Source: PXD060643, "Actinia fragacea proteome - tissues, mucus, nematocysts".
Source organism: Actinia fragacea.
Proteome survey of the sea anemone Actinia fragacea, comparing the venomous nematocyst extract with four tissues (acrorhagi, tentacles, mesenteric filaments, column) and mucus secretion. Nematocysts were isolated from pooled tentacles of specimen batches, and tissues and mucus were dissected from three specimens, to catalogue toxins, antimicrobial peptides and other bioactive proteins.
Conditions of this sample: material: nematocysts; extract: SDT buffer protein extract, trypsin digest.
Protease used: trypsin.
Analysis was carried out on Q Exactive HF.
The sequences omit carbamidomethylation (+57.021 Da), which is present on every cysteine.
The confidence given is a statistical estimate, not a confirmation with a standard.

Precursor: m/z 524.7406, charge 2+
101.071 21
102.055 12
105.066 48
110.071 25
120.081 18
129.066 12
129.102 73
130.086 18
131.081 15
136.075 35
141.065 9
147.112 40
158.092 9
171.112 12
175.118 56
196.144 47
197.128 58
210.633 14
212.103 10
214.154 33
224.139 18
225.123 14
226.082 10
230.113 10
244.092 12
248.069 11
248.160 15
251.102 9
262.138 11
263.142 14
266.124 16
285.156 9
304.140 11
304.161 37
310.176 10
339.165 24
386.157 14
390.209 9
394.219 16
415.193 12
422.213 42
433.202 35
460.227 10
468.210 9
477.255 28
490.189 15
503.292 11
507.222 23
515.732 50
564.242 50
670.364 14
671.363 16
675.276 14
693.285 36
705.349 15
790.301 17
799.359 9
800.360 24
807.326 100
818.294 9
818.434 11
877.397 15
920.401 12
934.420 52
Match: QLNEMEER
Match confidence: almost certain, 99%
PTMs: none | Chemical formula: C41H69N13O17S | Monoisotopic mass: 1047.4655 Da | Error: +1.1 ppm | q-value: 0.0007 | Protein match: Dynein light intermediate chain (LOC116299666, A0A6P8I6Q0) | Position in protein: 150-157
Matched peaks:
807.326: y6
175.118: y1
515.732: prec-18^2
564.242: y4
304.161: y2
693.285: y5
433.202: y3
214.154: a2
339.165: b3-17
101.071: a1
224.139: b2-18
790.301: y6-17
675.276: y5-18
225.123: b2-17
415.193: y3-18
102.055: immonium E
158.092: y1-17
468.210: b4-17